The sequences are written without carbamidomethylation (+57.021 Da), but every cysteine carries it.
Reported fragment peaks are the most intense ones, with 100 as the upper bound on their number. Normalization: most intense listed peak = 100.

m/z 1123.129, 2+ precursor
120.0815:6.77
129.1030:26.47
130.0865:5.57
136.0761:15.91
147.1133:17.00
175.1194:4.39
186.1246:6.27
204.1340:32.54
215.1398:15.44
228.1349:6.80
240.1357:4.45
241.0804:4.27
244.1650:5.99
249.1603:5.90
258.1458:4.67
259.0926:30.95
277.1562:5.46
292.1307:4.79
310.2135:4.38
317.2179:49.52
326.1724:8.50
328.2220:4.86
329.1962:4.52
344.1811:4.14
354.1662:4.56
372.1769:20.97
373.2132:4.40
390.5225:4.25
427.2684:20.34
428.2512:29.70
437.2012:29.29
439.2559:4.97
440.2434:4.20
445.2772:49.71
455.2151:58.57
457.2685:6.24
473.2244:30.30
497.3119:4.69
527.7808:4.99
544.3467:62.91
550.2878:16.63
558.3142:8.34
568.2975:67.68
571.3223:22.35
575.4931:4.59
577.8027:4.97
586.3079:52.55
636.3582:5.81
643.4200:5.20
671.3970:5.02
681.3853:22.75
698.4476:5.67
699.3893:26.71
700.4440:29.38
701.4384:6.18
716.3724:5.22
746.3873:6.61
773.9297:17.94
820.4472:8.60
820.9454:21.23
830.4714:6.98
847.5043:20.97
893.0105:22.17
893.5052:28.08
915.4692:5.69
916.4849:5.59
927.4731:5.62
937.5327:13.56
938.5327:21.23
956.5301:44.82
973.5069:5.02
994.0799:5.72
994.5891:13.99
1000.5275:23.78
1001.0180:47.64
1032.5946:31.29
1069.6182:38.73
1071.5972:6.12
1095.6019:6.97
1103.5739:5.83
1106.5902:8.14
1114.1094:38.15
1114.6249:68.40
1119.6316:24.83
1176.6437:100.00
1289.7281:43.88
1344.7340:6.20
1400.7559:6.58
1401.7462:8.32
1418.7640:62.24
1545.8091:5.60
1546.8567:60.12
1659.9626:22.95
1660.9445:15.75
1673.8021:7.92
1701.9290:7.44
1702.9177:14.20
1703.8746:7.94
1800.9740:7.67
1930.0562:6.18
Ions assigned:
immonium F 120.0815
y1-18 129.1030
y1-17 130.0865
y1 147.1133
y2-18 186.1246
y2 204.1340
int(IT) 215.1398
int(VQ) 228.1349
int(KE-18) 240.1357
b2-18 241.0804
int(KE) 258.1458
b2 259.0926
int(ITL-18) 310.2135
y3 317.2179
int(ITL) 328.2220
a3 344.1811
b3-18 354.1662
b3 372.1769
y4-18 427.2684
y4-17 428.2512
y4 445.2772
b4-18 455.2151
int(EITL) 457.2685
b4 473.2244
y5 544.3467
a5 558.3142
b5-18 568.2975
b5 586.3079
y13-18^2 636.3582
y6 643.4200
a6 671.3970
b6-18 681.3853
b6 699.3893
y7 700.4440
y15^2 773.9297
y16^2 830.4714
y8 847.5043
y18^2 937.5327
b8-18 938.5327
b8 956.5301
y19^2 994.0799
y10 1032.5946
b9 1069.6182
precursor-18^2 1114.1094
precursor-17^2 1114.6249
y11 1119.6316
y12 1176.6437
y13 1289.7281
y14-18 1400.7559
y14-17 1401.7462
y14 1418.7640
b14 1545.8091
y15 1546.8567
y16 1659.9626
b16 1701.9290
b16 iso1 1702.9177
b17 1800.9740
Possible peptides:
- EEITLLKELGSGQFGVVQLGK: 0.99
Modifications: none
Bonds covered: 18 of 20
Protein match: Cytoplasmic tyrosine-protein kinase BMX (BMX, P51813)
Protein positions: 415-435
Neutral mass: 2244.243 Da

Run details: The sample comes from Homo sapiens. Digest: trypsin. Fragmentation | HCD.